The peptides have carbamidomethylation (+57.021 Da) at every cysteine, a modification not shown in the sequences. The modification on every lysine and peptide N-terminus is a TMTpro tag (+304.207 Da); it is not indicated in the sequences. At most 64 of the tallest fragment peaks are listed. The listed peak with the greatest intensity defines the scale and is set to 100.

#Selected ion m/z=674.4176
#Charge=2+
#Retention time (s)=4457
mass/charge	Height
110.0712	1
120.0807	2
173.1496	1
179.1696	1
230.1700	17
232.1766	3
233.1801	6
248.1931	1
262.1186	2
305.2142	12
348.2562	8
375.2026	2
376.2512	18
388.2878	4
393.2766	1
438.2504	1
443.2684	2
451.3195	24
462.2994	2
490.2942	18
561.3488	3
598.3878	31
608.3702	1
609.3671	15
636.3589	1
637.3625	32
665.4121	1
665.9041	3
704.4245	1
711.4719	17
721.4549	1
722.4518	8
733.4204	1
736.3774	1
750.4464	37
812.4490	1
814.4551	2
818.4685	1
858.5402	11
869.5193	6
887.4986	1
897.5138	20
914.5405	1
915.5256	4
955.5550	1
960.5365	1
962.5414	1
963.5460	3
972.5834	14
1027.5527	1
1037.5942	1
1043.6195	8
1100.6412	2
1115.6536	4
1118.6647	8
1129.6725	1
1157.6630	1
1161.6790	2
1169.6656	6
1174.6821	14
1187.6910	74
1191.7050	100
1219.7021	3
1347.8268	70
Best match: AGGFLFK [fairly high, 95%]
Molecular formula: C53[13C]14H104N10[15N]4O14
Theoretical neutral mass: 1346.8208 Da
Error: -0.1 ppm
Precursor neutral mass: 1346.821 Da
Cleavage: one end was not made by the enzyme
Residues whose order the peaks leave open: none
Peak assignments: 120.0807 (F immonium), 262.1186 (internal GGF), 305.2142 (tag ion), 348.2562 (a1), 375.2026 (internal GGFL), 376.2512 (b1), 451.3195 (y1), 462.2994 (a3), 490.2942 (b3), 598.3878 (y2), 609.3671 (a4), 637.3625 (b4), 665.4121 (precursor-H2O++), 665.9041 (precursor-NH3++), 711.4719 (y3), 722.4518 (a5), 750.4464 (b5), 858.5402 (y4), 869.5193 (a6), 897.5138 (b6), 955.5550 (y6-NH3), 972.5834 (y6), 1347.8268 (precursor)

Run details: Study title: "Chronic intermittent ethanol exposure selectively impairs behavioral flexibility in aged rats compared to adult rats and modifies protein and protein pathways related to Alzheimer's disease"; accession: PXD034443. The sample was sourced from Rattus norvegicus. Conditions of this sample: material: hippocampus; time: young adult (8 weeks old at start); tmt mix: ethanol gavage and water gavage rats; fraction: 24. Digestion: trypsin. Spectra from Q Exactive HF.